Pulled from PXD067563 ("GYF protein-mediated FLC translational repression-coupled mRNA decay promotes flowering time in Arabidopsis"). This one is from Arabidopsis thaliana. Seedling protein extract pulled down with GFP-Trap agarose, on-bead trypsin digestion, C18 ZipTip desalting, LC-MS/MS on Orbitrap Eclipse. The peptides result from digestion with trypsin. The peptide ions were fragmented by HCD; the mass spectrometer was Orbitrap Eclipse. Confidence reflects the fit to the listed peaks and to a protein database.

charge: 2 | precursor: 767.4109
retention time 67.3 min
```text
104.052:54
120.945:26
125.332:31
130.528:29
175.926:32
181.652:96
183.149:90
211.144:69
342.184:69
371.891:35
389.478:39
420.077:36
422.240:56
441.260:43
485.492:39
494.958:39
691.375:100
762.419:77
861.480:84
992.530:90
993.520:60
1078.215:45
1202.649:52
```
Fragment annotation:
104.052 → imm M
342.184 → int MPI
422.240 → y3+
691.375 → y6+
762.419 → y7+
861.480 → y8+
992.530 → y9+
1202.649 → y11+
Interpretation: ISMPIMVAPTAFQK (prob. 0.90)
Mods: none
Monoisotopic mass: 1532.8095 Da
Matched intensity: 45%
Bond coverage: 6 of 13
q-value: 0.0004
Measured neutral mass: 1532.807 Da
Order not fixed by the main ion series: I1-M3, P4-I5, P9-A11, F12-K14